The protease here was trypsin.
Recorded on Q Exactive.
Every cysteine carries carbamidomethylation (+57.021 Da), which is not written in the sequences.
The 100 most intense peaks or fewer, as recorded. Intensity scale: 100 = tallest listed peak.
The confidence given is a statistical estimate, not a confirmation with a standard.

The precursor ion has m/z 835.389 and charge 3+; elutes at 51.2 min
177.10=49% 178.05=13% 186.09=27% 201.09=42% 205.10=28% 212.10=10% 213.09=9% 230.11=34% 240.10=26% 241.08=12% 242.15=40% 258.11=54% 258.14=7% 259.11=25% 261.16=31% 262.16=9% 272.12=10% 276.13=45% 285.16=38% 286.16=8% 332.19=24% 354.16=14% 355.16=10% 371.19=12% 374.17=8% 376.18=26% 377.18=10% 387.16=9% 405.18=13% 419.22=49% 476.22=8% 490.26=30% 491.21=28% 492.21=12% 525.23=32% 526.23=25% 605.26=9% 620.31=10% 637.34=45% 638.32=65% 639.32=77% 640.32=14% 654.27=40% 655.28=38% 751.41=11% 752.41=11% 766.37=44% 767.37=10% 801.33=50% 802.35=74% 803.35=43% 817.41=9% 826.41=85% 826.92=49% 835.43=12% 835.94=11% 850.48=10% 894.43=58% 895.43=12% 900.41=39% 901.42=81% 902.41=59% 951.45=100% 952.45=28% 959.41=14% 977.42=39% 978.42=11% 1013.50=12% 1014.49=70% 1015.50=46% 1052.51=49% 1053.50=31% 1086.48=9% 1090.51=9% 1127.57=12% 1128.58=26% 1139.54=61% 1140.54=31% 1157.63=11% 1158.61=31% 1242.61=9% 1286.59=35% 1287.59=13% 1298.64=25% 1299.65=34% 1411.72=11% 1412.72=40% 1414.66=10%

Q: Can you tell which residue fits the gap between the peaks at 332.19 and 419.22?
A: The match is serine (S): gap 87.03, residue mass 87.03.

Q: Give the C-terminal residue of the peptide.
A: K (lysine).

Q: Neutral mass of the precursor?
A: In daltons, 2503.145, from (m/z − 1.00728) × 3.

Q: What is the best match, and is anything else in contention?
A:
1. GFAEAESDGIIQFSTGGAEFASGQK (prob. 0.99)

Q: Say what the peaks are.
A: a2 177.10; internal GGA 186.09; b2 205.10; internal AEA 272.12; b3 276.13; y3 332.19; a4 377.18; b4-H2O 387.16; b4 405.18; y4 419.22; b5 476.22; y5 490.26; b6 605.26; y6-NH3 620.31; y6 637.34; y7 766.37; y23^3 767.37; y9 894.43; y9+i 895.43; y10 951.45; b10-H2O 959.41; b10 977.42; b10+i 978.42; y11 1052.51; b11 1090.51; y12 1139.54; y12+i 1140.54; y13 1286.59; y13+i 1287.59; y14 1414.66
Likely also present: QELGNLIVFYDDNK, charge 2, m/z 834.42; its peaks: b2 258.11; y2 261.16; b3 371.19; y3 376.18; y4 491.21; y5 654.27; y7 900.41; y8 1013.50